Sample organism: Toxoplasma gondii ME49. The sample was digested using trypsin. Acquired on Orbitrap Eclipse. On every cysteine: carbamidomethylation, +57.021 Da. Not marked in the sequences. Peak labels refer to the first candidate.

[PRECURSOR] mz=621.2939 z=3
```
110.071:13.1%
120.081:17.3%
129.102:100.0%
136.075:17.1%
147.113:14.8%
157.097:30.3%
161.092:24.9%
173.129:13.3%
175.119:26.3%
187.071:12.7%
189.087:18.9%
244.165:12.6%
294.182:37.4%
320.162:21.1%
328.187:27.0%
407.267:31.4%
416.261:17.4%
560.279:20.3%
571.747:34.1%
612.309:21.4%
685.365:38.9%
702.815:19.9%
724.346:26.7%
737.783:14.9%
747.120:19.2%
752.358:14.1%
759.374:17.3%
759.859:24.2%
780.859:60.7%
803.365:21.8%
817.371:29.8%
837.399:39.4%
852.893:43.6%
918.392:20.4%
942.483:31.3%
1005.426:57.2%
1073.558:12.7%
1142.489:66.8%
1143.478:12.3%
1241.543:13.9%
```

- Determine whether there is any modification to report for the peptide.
  Modifications to report: none.

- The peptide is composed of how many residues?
  17 residues long.

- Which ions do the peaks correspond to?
  175.119 = y1 +R | 560.279 = y4 +EQQ | 803.365 = y7 +AGD | 918.392 = y8 +D | 1005.426 = y9 +S | 1142.489 = y10 +H | 571.747 = y10++ | 1241.543 = y11 +V | 702.815 = y12++ +Y | 780.859 = y14++ +GV | 837.399 = y15++ +L | 189.087 = b2 +TS | 161.092 = a2 | 129.102 = int(GV-CO) | 157.097 = int(GV) | 187.071 = int(DA) | 320.162 = int(GVY) | 110.071 = immonium H | 136.075 = immonium Y

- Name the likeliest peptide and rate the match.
  TSLGVYVHSDAGDEQQR, confident, 99%

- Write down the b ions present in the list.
  b2.

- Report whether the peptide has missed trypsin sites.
  There are none.

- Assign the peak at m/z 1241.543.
  The m/z 1241.543 peak is y11, meaning the last 11 residues (VHSDAGDEQQR), charge 1+.

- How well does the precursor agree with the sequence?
  The error is -0.2 ppm relative to the theoretical m/z of 621.2940.